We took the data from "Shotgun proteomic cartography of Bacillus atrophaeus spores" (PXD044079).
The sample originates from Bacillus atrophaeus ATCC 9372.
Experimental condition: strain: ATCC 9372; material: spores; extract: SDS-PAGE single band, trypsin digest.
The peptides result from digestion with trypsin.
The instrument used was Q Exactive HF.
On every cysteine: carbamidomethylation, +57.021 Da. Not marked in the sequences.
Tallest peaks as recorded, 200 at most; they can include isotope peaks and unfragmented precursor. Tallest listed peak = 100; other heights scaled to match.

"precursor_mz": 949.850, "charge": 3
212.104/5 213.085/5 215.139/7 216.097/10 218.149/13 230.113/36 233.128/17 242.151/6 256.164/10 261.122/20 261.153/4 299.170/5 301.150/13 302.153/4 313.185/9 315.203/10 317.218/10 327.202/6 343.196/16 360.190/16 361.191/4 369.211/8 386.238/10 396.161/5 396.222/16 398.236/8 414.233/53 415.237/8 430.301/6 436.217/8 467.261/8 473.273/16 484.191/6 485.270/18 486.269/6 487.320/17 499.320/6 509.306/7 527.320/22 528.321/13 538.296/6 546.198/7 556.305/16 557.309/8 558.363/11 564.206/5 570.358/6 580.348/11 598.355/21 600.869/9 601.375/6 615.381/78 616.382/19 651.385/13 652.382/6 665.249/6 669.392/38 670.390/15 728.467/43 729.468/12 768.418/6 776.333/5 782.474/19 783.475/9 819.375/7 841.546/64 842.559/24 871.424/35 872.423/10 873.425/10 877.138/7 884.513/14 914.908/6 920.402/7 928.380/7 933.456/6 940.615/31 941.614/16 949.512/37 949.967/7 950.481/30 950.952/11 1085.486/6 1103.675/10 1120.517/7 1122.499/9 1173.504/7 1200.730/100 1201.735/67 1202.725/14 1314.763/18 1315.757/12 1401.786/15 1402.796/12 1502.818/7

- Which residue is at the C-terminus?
  Lysine [K].

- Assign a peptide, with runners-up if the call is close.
  TGAIAIAAITSCTNTSNPYVLIGAGLVAK
Estimated probability: 99%

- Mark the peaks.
  1200.730	y12
615.381	y7
1201.735	y12 isotope
841.546	y9
414.233	b5
728.467	y8
669.392	b8
230.113	b3
940.615	y10
527.320	b6
598.355	b7
261.122	int. PY
782.474	b9
616.382	y7 isotope
1314.763	y13
487.320	y5
233.128	int. PY-CO
360.190	int. PYV
396.222	b5-H2O
343.196	b4
473.273	int. PYVL
941.614	y10 isotope
670.390	b8 isotope
218.149	y2
651.385	b8-H2O
528.321	b6 isotope
1315.757	y13 isotope
729.468	y8 isotope
580.348	b7-H2O
558.363	y6
315.203	a4
256.164	int. AIA
1103.675	y11
317.218	y3
216.097	int. TN
386.238	a5
313.185	int. GAIA
600.869	y12++
783.475	b9 isotope
415.237	b5 isotope
509.306	b6-H2O
215.139	int. IT
499.320	a6
327.202	int. AIAA
570.358	a7
601.375	y12++ isotope
652.382	b8-H2O isotope
242.151	int. GAI
430.301	y4
299.170	int. IGAG
212.104	b3-H2O
361.191	int. PYV isotope